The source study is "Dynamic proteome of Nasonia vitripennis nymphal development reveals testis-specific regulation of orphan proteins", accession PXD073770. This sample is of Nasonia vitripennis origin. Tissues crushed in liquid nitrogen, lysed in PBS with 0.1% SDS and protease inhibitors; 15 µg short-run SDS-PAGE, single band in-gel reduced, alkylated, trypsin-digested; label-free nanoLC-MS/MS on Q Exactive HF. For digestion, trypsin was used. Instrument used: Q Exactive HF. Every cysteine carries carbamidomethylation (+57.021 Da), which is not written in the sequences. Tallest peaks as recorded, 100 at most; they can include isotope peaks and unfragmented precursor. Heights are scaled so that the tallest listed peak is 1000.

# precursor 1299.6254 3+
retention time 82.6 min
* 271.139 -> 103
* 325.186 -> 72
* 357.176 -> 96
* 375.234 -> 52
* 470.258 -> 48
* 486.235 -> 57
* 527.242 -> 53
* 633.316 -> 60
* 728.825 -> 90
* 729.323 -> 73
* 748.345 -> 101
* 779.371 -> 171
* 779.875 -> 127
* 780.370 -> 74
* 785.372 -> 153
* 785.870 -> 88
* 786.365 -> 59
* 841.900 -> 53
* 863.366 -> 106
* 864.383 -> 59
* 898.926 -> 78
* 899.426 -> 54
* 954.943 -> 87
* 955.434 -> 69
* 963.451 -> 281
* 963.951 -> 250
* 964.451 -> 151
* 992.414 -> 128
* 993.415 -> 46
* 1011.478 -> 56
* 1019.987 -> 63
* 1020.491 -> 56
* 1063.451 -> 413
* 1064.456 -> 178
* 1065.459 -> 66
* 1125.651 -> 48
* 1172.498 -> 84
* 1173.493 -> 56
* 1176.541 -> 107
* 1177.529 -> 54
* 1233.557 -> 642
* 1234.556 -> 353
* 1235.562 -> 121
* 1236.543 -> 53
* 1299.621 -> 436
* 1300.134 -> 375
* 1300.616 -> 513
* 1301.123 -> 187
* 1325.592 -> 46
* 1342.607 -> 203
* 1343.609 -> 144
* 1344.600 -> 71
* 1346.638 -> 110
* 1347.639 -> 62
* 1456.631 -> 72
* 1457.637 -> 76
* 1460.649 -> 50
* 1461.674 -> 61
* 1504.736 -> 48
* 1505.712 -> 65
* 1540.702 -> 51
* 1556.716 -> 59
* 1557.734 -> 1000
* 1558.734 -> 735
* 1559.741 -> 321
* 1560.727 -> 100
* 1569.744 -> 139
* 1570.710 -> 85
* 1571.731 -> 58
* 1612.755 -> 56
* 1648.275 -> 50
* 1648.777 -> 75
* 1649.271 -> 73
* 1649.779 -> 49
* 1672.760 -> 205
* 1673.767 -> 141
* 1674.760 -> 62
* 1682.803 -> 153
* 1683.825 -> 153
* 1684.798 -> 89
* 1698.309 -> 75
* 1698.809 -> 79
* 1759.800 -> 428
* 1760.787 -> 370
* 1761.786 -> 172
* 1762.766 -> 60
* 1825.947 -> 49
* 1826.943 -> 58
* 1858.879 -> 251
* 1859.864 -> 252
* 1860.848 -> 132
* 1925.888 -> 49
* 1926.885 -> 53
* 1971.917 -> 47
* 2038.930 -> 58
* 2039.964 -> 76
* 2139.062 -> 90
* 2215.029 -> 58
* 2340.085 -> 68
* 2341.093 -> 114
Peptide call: AQAVSM[Oxidation]TNHSEGINLLNEIVSDPNIGIAEDDEESIR (very high, 99%)
Chemical formula: C161H262N46O64S
Precursor mass error: +4.2 ppm
Bond coverage: 21 of 35
Protein: PCI domain-containing protein (A0A7M6UV03)
Taxon: Nasonia vitripennis
Precursor neutral mass: 3895.854 Da
Order not fixed by the main ion series: A1-A3, V4-E11, G12-I13, P23-N24, S34-R36
Assignments: y3 375.234, y5 633.316, y6 748.345, y7 863.366, y8 992.414, y9 1063.451, y10 1176.541, y11 1233.557, y12 1346.638, y14 1557.734, y14(2+) 779.371, y15 1672.760, y16 1759.800, y17 1858.879, y18 1971.917, y20 2215.029, b3 271.139, b11 1172.498, b13 1342.607, b14 1456.631, b14(2+) 728.825, b15 1569.744, b15(2+) 785.372, b16 1682.803, b16(2+) 841.900, b17(2+) 898.926, b18 1925.888, b18(2+) 963.451, b19(2+) 1019.987, b22 2340.085, y14-17 1540.702, b13-17 1325.592, b18-17(2+) 954.943, b19-17(2+) 1011.478, prec(3+) 1299.621, internal PNI 325.186, internal LNE 357.176, internal LLNE 470.258, b14(2+) M+1 729.323, y14(2+) M+1 779.875, b15(2+) M+1 785.870, b15(2+) M+2 786.365, b17(2+) M+1 899.426, b18(2+) M+1 963.951, b18(2+) M+2 964.451, y8 M+1 993.415, b19(2+) M+1 1020.491, y9 M+1 1064.456, y9 M+2 1065.459, b11 M+1 1173.493, y11 M+1 1234.556, y11 M+2 1235.562, b13 M+1 1343.609, b13 M+2 1344.600, y12 M+1 1347.639, b14 M+1 1457.637, y14 M+1 1558.734, y14 M+2 1559.741, y15 M+1 1673.767, y15 M+2 1674.760, b18 M+1 1926.885, b22 M+1 2341.093